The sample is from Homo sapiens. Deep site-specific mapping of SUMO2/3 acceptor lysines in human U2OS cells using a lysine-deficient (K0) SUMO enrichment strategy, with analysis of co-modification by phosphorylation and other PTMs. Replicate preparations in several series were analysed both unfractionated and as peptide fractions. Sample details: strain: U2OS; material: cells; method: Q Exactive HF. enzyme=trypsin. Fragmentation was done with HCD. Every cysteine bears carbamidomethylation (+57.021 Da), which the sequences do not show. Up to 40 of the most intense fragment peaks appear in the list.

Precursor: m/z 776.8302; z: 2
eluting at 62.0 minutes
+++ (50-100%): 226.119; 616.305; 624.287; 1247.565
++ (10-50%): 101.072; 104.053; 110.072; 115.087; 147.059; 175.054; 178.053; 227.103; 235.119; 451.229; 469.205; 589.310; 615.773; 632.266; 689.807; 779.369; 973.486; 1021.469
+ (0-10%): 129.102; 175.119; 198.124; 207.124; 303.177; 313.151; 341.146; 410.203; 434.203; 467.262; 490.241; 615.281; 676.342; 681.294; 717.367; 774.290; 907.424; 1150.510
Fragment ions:
* 175.119 = y1 +R
* 303.177 = y2 +Q
* 616.305 = y5 +PSE
* 779.369 = y6 +Y
* 907.424 = y7 +Q
* 1021.469 = y8 +N
* 1150.510 = y9 +E
* 1247.565 = y10 +P
* 624.287 = y10^2
* 689.807 = y11^2 +M
* 175.054 = b1 +[+43.0058]-M
* 774.290 = b6
* 615.281 = y10-18^2
* 615.773 = y10-17^2
* 681.294 = y11-17^2
* 147.059 = a1
* 227.103 = int(PE)
* 341.146 = int(PEN)
* 469.205 = int(PENQ)
* 632.266 = int(PENQY)
* 101.072 = immonium Q
* 104.053 = immonium M
Candidates, best first:
- [+43.0058]-MMPENQYPSEQR 99%
Mass error: +0.8 ppm
Protein: ETS translocation variant 5 (ETV5, P41161)
Protein positions: 206-217
Organism: Homo sapiens
Observed mass: 1551.646 Da
Residues whose order the peaks leave open: P8-E10